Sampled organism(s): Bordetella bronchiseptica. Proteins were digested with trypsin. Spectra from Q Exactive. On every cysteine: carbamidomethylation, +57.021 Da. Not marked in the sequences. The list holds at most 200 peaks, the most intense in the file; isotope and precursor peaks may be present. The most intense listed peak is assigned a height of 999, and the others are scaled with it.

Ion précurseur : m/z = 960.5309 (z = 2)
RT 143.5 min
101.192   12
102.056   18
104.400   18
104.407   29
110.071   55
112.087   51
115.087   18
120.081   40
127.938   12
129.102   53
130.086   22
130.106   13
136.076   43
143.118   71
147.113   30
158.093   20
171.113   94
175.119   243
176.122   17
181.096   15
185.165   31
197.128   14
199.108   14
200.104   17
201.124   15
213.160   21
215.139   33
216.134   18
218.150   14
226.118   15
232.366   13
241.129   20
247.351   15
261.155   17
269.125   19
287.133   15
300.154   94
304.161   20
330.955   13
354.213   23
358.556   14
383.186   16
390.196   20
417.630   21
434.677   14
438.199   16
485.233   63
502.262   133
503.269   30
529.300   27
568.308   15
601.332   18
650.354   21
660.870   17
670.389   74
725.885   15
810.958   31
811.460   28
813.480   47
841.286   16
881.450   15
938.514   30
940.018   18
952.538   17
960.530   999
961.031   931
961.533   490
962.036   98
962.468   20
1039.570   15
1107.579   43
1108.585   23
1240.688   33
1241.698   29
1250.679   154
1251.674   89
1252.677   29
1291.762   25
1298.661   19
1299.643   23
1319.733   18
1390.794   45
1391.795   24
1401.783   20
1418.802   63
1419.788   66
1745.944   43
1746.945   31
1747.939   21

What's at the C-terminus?
Residue: arginine (R).

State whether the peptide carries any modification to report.
No modification to report.

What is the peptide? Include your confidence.
AVEITRPGGPEVLVPTER [confident, 99%]

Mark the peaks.
102.056: immonium E | 112.087: immonium R-NH3 | 143.118: a2 | 158.093: y1-NH3 | 171.113: b2 | 175.119: y1 | 176.122: y1 13C | 181.096: int. PT-H2O | 185.165: int. VL-CO | 197.128: int. VP | 199.108: int. PT | 213.160: int. VL | 215.139: int. IT | 287.133: y2-NH3 | 300.154: b3 | 304.161: y2 | 438.199: int. PGGPE | 485.233: y4-NH3 | 502.262: y4 | 503.269: y4 13C | 568.308: y11-H2O²⁺ | 601.332: y5 | 670.389: b6 | 810.958: y15²⁺ | 811.460: y15²⁺ 13C | 813.480: y7 | 960.530: precursor²⁺ | 961.031: precursor²⁺ 13C | 961.533: precursor²⁺ 13C2 | 962.036: precursor²⁺ 13C3 | 1039.570: y9 | 1107.579: b11 | 1108.585: b11 13C | 1250.679: y12 | 1251.674: y12 13C | 1252.677: y12 13C2 | 1319.733: b13 | 1401.783: b14-NH3 | 1418.802: b14 | 1745.944: b17 | 1746.945: b17 13C | 1747.939: b17 13C2

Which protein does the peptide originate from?
NAD(P)H quinone oxidoreductase, PIG3 family (L490_3660, A0ABR4RL30), residues 3 to 20.

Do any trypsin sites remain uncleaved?
There are none.

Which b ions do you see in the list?
b2, b3, b6, b11, b13, b14 and b17.